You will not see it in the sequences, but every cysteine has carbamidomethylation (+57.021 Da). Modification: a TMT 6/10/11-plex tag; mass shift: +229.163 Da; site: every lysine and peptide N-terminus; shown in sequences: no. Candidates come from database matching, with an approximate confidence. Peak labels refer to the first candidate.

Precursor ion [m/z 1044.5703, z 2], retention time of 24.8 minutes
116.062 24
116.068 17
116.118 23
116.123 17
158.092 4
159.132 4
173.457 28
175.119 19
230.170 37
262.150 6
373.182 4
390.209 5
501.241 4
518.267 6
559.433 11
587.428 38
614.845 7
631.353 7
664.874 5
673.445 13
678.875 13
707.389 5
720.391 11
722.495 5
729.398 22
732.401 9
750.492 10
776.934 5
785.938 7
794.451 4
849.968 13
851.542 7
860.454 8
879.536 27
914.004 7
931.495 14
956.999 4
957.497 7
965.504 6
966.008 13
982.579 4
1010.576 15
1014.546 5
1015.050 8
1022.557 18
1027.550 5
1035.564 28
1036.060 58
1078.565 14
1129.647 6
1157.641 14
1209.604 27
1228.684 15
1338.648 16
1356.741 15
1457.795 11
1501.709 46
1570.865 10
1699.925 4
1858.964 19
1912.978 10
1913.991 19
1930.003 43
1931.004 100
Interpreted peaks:
  175.119 y1 +R
  262.150 y2 +S
  390.209 y3 +Q
  518.267 y4 +Q
  631.353 y5 +L
  732.401 y6 +T
  860.454 y7 +Q
  931.495 y8 +A
  1078.565 y9 +F
  1209.604 y10 +M
  1338.648 y11 +E
  1501.709 y12 +Y
  587.428 b1 +K
  750.492 b2 +Y
  879.536 b3 +E
  1010.576 b4 +M
  1157.641 b5 +F
  1228.684 b6 +A
  614.845 b6^2
  1356.741 b7 +Q
  678.875 b7^2
  1457.795 b8 +T
  729.398 b8^2
  1570.865 b9 +L
  785.938 b9^2
  849.968 b10^2 +Q
  914.004 b11^2 +Q
  158.092 y1-NH3
  373.182 y3-NH3
  501.241 y4-NH3
  720.391 b8-H2O^2
  776.934 b9-H2O^2
  559.433 a1
  722.495 a2
  851.542 a3
  982.579 a4
  1129.647 a5
  1035.564 precursor-H2O^2
  1036.060 precursor-NH3^2
  230.170 cleaved tag
Interpretation: KYEMFAQTLQQSR (99%)
Mass error: +1.0 ppm
Intensity explained: 59%
Cleavages seen: 12 of 12
Protein: Transitional endoplasmic reticulum ATPase (VCP, P55072)
Order not fixed by the main ion series: none

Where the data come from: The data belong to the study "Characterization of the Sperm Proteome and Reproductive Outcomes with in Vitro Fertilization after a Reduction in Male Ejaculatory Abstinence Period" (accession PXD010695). The sample material stems from Homo sapiens. The protein sample was treated with trypsin for digestion. Fragment spectra were generated by HCD and measured on Orbitrap Fusion.